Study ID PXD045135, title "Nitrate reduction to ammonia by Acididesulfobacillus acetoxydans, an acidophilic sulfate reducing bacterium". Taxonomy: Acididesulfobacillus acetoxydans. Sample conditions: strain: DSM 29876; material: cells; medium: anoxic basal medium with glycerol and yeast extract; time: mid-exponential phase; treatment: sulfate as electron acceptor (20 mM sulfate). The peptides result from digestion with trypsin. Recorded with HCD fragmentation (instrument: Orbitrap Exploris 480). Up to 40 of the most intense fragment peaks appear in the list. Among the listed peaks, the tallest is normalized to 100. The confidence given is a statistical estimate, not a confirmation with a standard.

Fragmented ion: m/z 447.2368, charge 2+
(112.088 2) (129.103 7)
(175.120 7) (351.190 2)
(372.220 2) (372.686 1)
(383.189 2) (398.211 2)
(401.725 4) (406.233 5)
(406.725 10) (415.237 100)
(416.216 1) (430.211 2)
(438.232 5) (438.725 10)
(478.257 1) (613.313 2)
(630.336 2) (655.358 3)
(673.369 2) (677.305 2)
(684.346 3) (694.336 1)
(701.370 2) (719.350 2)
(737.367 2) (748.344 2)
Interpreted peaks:
y1 175.120
y3 478.257
y5 694.336
y6^2+ 383.189
b4 416.216
b6 719.350
y5-CH4SO 630.336
y5-NH3 677.305
y6-CH4SO 701.370
y6-NH3 748.344
y6-CH4SO^2+ 351.190
b6-CH4SO 655.358
precursor-CH4SO^2+ 415.237
precursor-H2O^2+ 438.232
precursor-NH3^2+ 438.725
imm R-NH3 112.088
Rank 1: KASEM(ox)RR
Chance of being right: 99%
Modified residues: oxidation on M5; Molecular formula: C34H64N14O12S; Calculated mass: 892.4549 Da; Error: +4.7 ppm; Share of listed intensity explained: 77%; Bond coverage: 4 of 6; Precursor neutral mass: 892.459 Da; Order not fixed by the main ion series: S3-E4, M5-R6